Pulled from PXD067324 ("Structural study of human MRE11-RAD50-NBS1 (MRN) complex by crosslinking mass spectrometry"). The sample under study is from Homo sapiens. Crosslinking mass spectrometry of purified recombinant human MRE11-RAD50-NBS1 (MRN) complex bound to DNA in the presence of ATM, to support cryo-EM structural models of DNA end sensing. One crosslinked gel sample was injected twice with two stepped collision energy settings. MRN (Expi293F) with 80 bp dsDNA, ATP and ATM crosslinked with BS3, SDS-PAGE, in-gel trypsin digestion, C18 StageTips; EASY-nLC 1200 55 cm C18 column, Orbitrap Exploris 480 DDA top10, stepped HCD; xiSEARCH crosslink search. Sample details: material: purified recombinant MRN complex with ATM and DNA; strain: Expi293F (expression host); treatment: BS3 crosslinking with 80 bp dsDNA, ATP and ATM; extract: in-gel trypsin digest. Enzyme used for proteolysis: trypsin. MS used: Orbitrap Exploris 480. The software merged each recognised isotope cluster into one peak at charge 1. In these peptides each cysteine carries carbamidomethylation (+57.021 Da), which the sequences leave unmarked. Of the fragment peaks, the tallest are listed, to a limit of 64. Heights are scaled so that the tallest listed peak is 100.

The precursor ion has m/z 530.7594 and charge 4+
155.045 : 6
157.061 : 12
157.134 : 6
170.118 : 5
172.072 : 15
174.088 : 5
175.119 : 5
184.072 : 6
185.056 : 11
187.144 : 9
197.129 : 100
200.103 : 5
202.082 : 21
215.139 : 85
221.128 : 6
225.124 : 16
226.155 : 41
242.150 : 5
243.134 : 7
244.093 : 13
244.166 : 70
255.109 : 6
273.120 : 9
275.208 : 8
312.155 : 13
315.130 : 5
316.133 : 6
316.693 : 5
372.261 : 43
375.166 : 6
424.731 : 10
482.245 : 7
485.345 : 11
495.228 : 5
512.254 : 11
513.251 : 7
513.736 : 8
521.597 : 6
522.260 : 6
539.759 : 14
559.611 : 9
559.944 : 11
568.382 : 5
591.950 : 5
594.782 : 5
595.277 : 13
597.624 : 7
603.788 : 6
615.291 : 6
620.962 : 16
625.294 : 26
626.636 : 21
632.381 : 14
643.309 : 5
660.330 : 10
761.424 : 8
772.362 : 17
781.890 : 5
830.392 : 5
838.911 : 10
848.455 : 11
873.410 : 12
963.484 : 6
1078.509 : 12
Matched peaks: y2 275.208, y3 372.261, y4 485.345, y5 632.381, y5 2+ 316.693, y6 761.424, y7 848.455, y7 2+ 424.731, y8 963.484, y8 2+ 482.245, y9 1078.509, y9 2+ 539.759, y10 2+ 603.788, y11 2+ 660.330, y13 2+ 781.890, y13 3+ 521.597, y14 2+ 838.911, y14 3+ 559.611, y15 3+ 597.624, y16 3+ 626.636, b2 243.134, y5-CH4SO 568.382, y10-H2O 2+ 594.782, y10-NH3 2+ 595.277, y14-NH3 2+ 830.392, b2-H2O 225.124, b3-H2O 312.155, b9-NH3 2+ 513.251, a2 215.139, int SN-CO 174.088, int SN-H2O 184.072, int SN 202.082, int PK 226.155, int LQ 242.150, int QD 244.093, y14 3+ isotope 559.944
Peptide call: EISNNDKLQDDSEM(ox)LPKK (prob. 0.99)
Modified residues: oxidation on M14 | Chemical formula: C87H146N24O35S | Matched intensity: 55% | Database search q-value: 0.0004 | From protein: Nibrin (NBN, O60934) | Residues the ladder does not order: E1-I2, D6-K7